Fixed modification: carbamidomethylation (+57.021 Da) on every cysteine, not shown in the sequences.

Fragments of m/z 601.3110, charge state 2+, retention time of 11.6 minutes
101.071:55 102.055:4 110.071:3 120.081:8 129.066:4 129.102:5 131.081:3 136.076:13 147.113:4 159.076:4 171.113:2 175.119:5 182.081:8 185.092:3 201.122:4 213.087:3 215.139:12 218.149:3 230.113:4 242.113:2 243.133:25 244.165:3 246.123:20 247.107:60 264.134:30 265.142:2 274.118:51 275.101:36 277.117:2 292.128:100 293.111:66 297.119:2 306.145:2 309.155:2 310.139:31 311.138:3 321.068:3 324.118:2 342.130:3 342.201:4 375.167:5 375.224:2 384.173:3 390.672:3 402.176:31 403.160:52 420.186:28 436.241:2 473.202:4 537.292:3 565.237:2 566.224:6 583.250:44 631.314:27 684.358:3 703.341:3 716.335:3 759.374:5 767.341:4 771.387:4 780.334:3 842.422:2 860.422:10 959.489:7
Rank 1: IEVTQPNGSTR
Certainty: high
Mods: none
Chemical formula: C49H84N16O19
Monoisotopic mass: 1200.6099 Da
Matched intensity: 18%
Bond coverage: 5 of 10
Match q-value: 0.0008
Neutral mass: 1200.607 Da
Stretches of unproven order: I1-E2, P6-T10
Annotation:
175.119 → y1
631.314 → y6
759.374 → y7
860.422 → y8
959.489 → y9
243.133 → b2
342.201 → b3
215.139 → a2
101.071 → Q immonium
102.055 → E immonium

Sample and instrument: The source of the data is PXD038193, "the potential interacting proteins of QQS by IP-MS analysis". Material from Arabidopsis thaliana was analysed. Sample conditions: material: anthers; time: flower stage 12-15; genotype: QQS overexpression (35S:QQS-GFP); extract: anti-GFP immunoprecipitation. Proteolytic enzyme: trypsin. Run on LTQ, fragmented with HCD.